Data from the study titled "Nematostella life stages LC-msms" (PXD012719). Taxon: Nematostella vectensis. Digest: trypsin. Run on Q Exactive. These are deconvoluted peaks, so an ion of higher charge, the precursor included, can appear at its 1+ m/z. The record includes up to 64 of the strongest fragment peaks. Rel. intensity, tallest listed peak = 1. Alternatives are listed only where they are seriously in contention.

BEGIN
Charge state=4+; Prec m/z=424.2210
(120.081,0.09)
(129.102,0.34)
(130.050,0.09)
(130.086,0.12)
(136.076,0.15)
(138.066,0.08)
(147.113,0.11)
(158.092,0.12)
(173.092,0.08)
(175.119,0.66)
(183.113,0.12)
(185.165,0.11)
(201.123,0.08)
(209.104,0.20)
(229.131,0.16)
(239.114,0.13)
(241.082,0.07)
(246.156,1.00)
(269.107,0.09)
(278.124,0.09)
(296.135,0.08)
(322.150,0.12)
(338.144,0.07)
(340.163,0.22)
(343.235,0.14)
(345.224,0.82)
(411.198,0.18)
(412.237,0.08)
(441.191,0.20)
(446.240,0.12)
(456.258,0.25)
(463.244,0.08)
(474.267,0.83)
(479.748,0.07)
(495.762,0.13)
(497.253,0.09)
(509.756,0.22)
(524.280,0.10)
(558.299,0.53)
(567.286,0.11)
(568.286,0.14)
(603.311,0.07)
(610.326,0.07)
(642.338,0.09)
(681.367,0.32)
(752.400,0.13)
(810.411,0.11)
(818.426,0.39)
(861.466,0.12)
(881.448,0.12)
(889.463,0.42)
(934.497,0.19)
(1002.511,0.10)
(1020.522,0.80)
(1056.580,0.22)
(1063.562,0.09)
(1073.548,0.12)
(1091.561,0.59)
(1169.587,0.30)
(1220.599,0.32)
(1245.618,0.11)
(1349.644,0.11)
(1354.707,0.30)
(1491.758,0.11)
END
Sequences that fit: {"TTHALGRPGEAEEVAR": "99%"}
Mods: none | Elemental formula: C70H116N24O25 | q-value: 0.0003 | Protein match: Ketoreductase domain-containing protein (NEMVEDRAFT_v1g96329, A7RWS5) | Location: 206-221 | Observed mass: 1692.855 Da
Annotated peaks: y1 (175.119); y2 (246.156); y3 (345.224); y4 (474.267); y5 (603.311); y12 2+ (642.338); y13 (1354.707); y14 (1491.758); b3 (340.163); b4 (411.198); b5 (524.280); b9 2+ (446.240); b10 (1020.522); b11 (1091.561); b12 (1220.599); b13 (1349.644); y1-NH3 (158.092); y2-NH3 (229.131); y4-H2O (456.258); b3-H2O (322.150); b10-H2O (1002.511); b11-H2O (1073.548); a11 (1063.562); int(HA) (209.104); int(TH) (239.114)